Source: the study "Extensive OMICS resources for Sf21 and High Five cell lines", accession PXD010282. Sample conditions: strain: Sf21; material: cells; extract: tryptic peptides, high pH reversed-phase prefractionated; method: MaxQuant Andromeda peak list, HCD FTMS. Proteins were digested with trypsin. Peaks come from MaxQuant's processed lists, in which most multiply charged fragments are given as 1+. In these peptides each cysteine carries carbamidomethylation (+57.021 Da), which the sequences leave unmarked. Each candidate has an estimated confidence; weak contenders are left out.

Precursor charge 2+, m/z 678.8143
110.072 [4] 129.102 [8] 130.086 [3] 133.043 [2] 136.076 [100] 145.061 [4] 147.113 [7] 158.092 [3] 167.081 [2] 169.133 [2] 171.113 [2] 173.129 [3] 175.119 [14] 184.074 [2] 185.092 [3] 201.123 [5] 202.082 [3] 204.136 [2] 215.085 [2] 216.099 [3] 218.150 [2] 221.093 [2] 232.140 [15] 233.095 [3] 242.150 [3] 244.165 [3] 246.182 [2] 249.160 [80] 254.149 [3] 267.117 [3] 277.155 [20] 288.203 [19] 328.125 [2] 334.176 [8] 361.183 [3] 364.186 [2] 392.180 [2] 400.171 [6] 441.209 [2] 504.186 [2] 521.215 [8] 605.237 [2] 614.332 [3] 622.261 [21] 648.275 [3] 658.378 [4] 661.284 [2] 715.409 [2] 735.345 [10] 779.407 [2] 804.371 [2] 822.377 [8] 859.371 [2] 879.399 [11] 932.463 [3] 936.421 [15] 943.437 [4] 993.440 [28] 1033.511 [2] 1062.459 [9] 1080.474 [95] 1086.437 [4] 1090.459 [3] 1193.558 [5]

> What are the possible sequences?
YLSGGGSLTCEGR - near certain

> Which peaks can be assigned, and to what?
133.043 → imm. C(cam)
136.076 → imm. Y
145.061 → internal SG
158.092 → y(1)-NH3
173.129 → internal LS-CO
175.119 → y(1)
184.074 → internal SGG-H2O
201.123 → internal LS
202.082 → internal SGG
232.140 → y(2)
249.160 → a(2)
277.155 → b(2)
361.183 → y(3)
364.186 → b(3)
504.186 → y(4)-NH3
521.215 → y(4)
605.237 → y(5)-NH3
622.261 → y(5)
735.345 → y(6)
804.371 → y(7)-H2O
822.377 → y(7)
879.399 → y(8)
936.421 → y(9)
993.440 → y(10)
1062.459 → y(11)-H2O
1080.474 → y(11)
1193.558 → y(12)

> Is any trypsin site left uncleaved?
Zero.

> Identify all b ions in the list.
b2 and b3.

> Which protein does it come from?
Myosin-VIIa isoform X1 (LOC118273718, A0A9R0ENE9, Spodoptera frugiperda), residues 279 to 291 (other genes whose proteins hold it: 1).